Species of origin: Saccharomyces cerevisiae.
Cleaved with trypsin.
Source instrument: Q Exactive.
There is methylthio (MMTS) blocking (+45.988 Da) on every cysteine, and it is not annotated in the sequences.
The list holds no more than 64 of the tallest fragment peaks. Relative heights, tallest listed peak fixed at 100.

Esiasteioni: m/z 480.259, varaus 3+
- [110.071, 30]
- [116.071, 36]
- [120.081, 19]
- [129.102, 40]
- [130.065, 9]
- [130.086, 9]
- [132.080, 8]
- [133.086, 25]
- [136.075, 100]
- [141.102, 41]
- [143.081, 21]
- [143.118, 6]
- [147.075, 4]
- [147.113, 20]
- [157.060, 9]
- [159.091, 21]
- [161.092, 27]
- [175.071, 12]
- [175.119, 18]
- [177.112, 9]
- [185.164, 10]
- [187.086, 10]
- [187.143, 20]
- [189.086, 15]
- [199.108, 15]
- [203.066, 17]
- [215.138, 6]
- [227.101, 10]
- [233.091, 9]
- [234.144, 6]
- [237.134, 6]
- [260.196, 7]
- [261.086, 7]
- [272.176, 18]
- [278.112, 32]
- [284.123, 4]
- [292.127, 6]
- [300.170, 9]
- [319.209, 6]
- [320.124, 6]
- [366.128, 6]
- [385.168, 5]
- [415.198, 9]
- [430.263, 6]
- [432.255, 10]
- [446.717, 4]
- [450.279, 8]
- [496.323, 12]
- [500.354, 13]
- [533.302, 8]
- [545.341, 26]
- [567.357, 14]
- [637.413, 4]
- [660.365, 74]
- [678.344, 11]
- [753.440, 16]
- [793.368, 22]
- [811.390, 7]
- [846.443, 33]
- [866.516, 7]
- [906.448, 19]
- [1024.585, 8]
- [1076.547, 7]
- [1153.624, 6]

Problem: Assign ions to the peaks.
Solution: 147.113 y1+, 260.196 y2+, 496.323 y4+, 567.357 y5+, 753.440 y6+, 866.516 y7+, 1024.585 y9+, 1153.624 y10+, 189.086 b2+, 129.102 y1-H2O+, 130.086 y1-NH3+, 161.092 a2+, 110.071 imm H, 159.091 imm W

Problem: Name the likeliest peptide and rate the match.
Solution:
* STPEGTLWAHVLK	near certain, 99%
Likely also present: IWDISGLR (2+, m/z 480.27): 175.119 y1+, 300.170 b2+, 415.198 b3+, 432.255 y4+, 545.341 y5+, 660.365 y6+, 846.443 y7+